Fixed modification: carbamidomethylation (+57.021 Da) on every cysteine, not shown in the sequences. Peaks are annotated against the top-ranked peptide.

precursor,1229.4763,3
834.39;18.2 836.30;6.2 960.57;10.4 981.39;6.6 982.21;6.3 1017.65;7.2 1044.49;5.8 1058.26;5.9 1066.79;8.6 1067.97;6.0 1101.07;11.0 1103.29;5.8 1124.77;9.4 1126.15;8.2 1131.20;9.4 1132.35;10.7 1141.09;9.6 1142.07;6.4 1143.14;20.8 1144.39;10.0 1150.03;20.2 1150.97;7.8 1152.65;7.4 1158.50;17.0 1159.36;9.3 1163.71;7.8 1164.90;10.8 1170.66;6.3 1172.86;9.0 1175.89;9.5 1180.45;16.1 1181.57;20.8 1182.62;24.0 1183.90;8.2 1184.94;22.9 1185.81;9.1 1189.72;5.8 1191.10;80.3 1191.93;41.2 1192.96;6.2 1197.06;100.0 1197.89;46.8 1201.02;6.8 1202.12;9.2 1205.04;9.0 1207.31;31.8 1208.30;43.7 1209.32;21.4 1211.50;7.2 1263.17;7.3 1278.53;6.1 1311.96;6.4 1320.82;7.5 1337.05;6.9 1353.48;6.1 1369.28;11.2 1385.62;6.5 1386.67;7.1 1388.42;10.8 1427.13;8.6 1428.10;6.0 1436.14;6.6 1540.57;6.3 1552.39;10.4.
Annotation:
1197.06	precursor-H3PO4^3
1191.10	b23-H3PO4^2
1207.31	y10 or y20^2
1150.03	y19^2 or b22^2
834.39	y7
1158.50	y20-H3PO4^2
1101.07	b22-H3PO4^2 or y19-H3PO4^2
1388.42	y11 or b14
960.57	y16^2
1427.13	b26^2
1066.79	y18^2
981.39	y8
1385.62	y24^2
1353.48	b25^2
Peptide: GPSSQEDESGGLEDS(ph)PDRGACST(ph)PEM(ox)PQFESVK
Assignment confidence: 0.50
Alternatives: GPSSQEDESGGLEDS(ph)PDRGACS(ph)TPEM(ox)PQFESVK 0.35; something unlisted 0.15
Protein match: Band 4.1-like protein 1 (Epb41l1, Q9Z2H5)
Protein's organism: Mus musculus
Neutral mass: 3685.407 Da

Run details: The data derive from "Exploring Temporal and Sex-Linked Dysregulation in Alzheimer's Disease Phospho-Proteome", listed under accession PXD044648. The sample material stems from Mus musculus. Sample conditions: material: hippocampus; time: 9 months of age; extract: TiO2-enriched phosphopeptides. The protease here was trypsin. The spectra come from LTQ Orbitrap Elite, and fragmentation was by CID. Fragment masses are of low resolution, good to about 0.5 m/z.